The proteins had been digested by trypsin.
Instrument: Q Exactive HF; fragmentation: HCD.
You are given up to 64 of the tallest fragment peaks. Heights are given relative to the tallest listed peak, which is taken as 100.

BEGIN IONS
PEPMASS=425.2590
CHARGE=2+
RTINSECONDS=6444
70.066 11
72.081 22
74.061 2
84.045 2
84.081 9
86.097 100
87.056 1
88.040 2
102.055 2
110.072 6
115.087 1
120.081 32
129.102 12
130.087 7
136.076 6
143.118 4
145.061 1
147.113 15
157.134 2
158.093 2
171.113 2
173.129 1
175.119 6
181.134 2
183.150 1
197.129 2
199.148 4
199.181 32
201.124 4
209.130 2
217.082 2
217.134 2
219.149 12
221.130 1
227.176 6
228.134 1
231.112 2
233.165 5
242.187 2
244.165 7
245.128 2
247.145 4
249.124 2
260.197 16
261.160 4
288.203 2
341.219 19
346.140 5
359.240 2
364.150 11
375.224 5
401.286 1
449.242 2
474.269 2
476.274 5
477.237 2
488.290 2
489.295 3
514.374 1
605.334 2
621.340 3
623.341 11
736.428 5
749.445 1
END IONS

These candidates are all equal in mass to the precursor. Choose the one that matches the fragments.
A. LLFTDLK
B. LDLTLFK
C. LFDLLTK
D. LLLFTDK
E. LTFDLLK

LLFTDLK, candidate A. Matches (b and y ions) = 7 for A, 2 for B, 3 for C, 4 for D and 4 for E.

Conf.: 0.98
Explained peaks: 74.061 imm. T | 84.081 imm. K-NH3 | 86.097 imm. L/I | 88.040 imm. D | 120.081 imm. F | 129.102 y1-H2O | 130.087 y1-NH3 | 147.113 y1 | 199.181 a2 | 217.082 internal TD | 221.130 internal FT-CO | 227.176 b2 | 231.112 internal FT-H2O | 233.165 internal LF-CO | 242.187 y2-H2O | 249.124 internal FT | 260.197 y2 | 261.160 internal LF | 346.140 internal FTD-H2O | 364.150 internal FTD | 375.224 y3 | 476.274 y4 | 477.237 internal LFTD | 605.334 y5-H2O | 623.341 y5 | 736.428 y6